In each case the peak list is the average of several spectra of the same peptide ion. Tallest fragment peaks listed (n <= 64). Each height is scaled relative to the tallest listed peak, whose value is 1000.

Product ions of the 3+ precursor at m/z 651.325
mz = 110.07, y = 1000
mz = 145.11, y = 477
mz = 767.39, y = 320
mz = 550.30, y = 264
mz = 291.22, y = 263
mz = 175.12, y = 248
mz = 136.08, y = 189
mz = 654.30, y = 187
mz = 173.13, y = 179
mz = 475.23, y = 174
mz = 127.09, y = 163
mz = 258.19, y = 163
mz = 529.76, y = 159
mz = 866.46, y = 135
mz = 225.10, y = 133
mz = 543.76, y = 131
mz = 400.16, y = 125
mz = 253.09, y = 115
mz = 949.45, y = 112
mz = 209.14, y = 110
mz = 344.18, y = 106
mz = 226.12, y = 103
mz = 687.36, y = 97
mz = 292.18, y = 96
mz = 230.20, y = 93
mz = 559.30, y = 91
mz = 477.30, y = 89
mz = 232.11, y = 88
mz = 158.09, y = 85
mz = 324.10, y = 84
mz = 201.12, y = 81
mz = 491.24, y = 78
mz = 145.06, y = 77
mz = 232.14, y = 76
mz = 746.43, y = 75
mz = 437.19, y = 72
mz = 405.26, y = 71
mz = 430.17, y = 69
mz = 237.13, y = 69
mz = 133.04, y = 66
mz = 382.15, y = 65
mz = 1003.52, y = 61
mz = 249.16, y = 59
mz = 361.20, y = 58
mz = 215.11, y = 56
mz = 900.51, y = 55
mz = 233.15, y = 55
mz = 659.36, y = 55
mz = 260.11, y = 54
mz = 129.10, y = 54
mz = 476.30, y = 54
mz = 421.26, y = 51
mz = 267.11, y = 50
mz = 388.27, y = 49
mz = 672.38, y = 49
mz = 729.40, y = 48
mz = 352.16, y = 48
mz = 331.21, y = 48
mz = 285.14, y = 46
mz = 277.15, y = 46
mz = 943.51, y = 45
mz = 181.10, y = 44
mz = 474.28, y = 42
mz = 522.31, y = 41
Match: [iTRAQ4plex]-IYEHFDHVIYC[Carbamidomethyl]VGR
Conf.: very strong, 99%
Mods: an iTRAQ 4-plex tag on the N-terminus and carbamidomethylation on C11; Elemental formula: C87[13C]3H130N23[15N]O23S; Theoretical neutral mass: 1950.9532 Da; Explained intensity: 73%; Bonds covered: 12 of 13; Protein: Glutathione reductase (GR, O15770); Position in protein: 306-319; Species: Plasmodium falciparum; Order taken from the database: F5-D6
Identified fragments: y1 = 175.12, y2 = 232.14, y3 = 331.21, y4 = 491.24, y5 = 654.30, y6 = 767.39, y7 = 866.46, y8 = 1003.52, b1 = 258.19, b2 = 421.26, b3 = 550.30, b4 = 687.36, b4(2+) = 344.18, b6 = 949.45, b6(2+) = 475.23, b7(2+) = 543.76, y1-17 = 158.09, y2-17 = 215.11, a1 = 230.20, a3 = 522.31, a4 = 659.36, int. HV-28 = 209.14, int. DH-28 = 225.10, int. C[Carbamidomethyl]V-28 = 232.11, int. HV = 237.13, int. IY-28 = 249.16, int. DH = 253.09, int. C[Carbamidomethyl]V = 260.11, int. EH = 267.11, int. IY = 277.15, int. HF = 285.14, int. YC[Carbamidomethyl] = 324.10, int. DHV = 352.16, int. HFD = 400.16, int. YEH = 430.17, int. IYC[Carbamidomethyl] = 437.19, immonium H = 110.07, immonium C(cam) = 133.04, immonium Y = 136.08, intact tag = 145.11

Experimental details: The sample derives from Plasmodium falciparum. Fragmentation by HCD.